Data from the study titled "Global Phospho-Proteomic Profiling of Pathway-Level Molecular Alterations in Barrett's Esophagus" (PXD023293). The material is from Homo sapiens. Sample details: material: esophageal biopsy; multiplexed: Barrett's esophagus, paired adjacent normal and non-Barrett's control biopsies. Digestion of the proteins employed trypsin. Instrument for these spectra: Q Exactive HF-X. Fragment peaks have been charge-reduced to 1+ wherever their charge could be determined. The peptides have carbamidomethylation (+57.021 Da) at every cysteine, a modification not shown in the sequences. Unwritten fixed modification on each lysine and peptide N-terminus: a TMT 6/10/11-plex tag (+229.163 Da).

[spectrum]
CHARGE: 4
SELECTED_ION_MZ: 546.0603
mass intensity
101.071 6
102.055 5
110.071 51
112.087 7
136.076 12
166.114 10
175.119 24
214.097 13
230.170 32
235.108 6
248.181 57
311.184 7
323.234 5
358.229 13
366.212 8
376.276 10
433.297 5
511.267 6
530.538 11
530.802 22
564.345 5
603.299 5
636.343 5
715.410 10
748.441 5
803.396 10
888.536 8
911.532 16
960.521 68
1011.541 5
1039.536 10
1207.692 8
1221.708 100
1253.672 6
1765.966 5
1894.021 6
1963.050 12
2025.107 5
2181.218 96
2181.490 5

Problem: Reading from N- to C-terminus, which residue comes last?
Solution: R (arginine).

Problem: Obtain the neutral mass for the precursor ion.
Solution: From (m/z − 1.00728) × 4 we get 2180.212 Da.

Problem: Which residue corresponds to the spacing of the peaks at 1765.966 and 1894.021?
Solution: That is a gap of 128.055, so it matches glutamine (Q) (residue mass 128.059).

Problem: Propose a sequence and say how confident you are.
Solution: QPHRPDPGRPVGLEQLR
Estimated confidence: firm

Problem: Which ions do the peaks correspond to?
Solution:
* 101.071 = imm(Q)
* 102.055 = imm(E)
* 110.071 = imm(H)
* 112.087 = imm(R-NH3)
* 175.119 = y1
* 230.170 = intact tag
* 311.184 = PGR internal
* 358.229 = b1
* 366.212 = b4-NH3++
* 564.345 = a3
* 603.299 = PHRPD internal
* 715.410 = y6
* 748.441 = b4
* 911.532 = y8
* 960.521 = b6
* 1221.708 = y11
* 1253.672 = b9-NH3
* 1765.966 = b14
* 1894.021 = b15
* 2181.218 = parent

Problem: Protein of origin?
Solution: Acireductone dioxygenase (ADI1, Q9BV57), residues 16 to 32.

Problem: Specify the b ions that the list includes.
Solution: b1, b4, b6, b14 and b15.

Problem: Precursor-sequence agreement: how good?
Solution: A theoretical m/z of 546.0605 puts the error at -0.4 ppm.

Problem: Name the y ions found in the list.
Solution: y1, y6, y8 and y11.